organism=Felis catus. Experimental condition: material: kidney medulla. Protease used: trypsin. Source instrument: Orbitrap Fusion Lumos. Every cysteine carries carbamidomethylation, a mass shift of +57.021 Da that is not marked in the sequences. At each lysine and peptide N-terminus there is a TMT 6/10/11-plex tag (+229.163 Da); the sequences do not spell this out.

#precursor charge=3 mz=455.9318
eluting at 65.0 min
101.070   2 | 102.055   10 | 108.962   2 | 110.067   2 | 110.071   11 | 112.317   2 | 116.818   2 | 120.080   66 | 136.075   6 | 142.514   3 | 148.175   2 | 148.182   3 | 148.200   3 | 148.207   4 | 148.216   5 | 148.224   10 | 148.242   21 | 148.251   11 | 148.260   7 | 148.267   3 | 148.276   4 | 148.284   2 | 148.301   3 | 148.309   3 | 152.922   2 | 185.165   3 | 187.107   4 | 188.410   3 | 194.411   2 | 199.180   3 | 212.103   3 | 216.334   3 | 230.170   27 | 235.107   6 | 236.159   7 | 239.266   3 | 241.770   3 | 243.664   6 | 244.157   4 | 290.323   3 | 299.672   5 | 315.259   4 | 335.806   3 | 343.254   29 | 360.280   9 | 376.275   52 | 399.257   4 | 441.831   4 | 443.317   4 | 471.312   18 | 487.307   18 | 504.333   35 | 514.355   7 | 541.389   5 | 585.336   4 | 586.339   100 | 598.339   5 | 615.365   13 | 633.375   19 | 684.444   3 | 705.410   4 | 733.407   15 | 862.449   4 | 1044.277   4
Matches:
#1 LQDFEQK - near certain
Modified residues: only the fixed ones
Chemical formula: C56[13C]8H102N12[15N]2O18
Precursor error: +2.2 ppm
Intensity explained: 67%
Source protein: FERM domain-containing protein (EZR, A0ABI7YAY9)
Location: 351-357
Taxon: Felis catus
Precursor neutral mass: 1364.774 Da
Ions assigned:
101.070   2 imm Q | 102.055   10 imm E | 108.962   2 ? | 110.067   2 ? | 110.071   11 ? | 112.317   2 ? | 116.818   2 ? | 120.080   66 imm F | 136.075   6 ? | 142.514   3 ? | 148.175   2 ? | 148.182   3 ? | 148.200   3 ? | 148.207   4 ? | 148.216   5 ? | 148.224   10 ? | 148.242   21 ? | 148.251   11 ? | 148.260   7 ? | 148.267   3 ? | 148.276   4 ? | 148.284   2 ? | 148.301   3 ? | 148.309   3 ? | 152.922   2 ? | 185.165   3 ? | 187.107   4 ? | 188.410   3 ? | 194.411   2 ? | 199.180   3 ? | 212.103   3 ? | 216.334   3 ? | 230.170   27 tag ion | 235.107   6 ? | 236.159   7 ? | 239.266   3 ? | 241.770   3 ? | 243.664   6 ? | 244.157   4 y2-NH3++ | 290.323   3 ? | 299.672   5 ? | 315.259   4 a1 | 335.806   3 ? | 343.254   29 b1 | 360.280   9 ? | 376.275   52 y1 | 399.257   4 ? | 441.831   4 ? | 443.317   4 a2 | 471.312   18 b2 | 487.307   18 y2-NH3 | 504.333   35 y2 | 514.355   7 ? | 541.389   5 ? | 585.336   4 ? | 586.339   100 b3 | 598.339   5 ? | 615.365   13 y3-H2O | 633.375   19 y3 | 684.444   3 ? | 705.410   4 a4 | 733.407   15 b4 | 862.449   4 b5 | 1044.277   4 ?